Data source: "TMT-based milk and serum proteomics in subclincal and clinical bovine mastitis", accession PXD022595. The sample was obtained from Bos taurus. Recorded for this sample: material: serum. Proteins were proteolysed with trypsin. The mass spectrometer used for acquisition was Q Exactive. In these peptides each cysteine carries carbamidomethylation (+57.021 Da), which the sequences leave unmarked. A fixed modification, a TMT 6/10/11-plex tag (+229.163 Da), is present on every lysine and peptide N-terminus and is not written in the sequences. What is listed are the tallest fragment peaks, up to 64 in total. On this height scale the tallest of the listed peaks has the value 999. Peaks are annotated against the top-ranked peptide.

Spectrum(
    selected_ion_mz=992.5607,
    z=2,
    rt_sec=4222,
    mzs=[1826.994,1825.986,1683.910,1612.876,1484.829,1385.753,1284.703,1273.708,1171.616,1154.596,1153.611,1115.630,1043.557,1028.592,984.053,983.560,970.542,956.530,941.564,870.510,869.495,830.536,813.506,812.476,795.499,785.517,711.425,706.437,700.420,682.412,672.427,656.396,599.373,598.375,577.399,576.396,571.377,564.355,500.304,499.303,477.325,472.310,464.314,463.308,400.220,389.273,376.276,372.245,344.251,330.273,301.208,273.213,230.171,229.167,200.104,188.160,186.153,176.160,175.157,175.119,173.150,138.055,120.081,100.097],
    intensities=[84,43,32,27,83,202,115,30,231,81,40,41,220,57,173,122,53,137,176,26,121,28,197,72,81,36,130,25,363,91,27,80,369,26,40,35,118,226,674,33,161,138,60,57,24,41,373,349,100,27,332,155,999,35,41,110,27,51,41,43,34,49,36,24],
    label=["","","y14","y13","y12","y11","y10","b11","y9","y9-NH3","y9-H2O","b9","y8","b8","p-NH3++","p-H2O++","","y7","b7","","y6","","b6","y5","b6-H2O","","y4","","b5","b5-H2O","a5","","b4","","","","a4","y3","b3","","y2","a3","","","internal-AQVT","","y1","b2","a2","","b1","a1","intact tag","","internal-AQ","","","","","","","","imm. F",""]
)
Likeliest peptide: AAQVTIQSSGTFSTK - near certain
Formula: C81[13C]8H148N20[15N]2O28
Bonds covered: 14 of 14
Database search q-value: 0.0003
From protein: Alpha-2-macroglobulin (A2M, Q7SIH1)
Position in protein: 1312-1326
Measured neutral mass: 1983.107 Da
Residues whose order the peaks leave open: none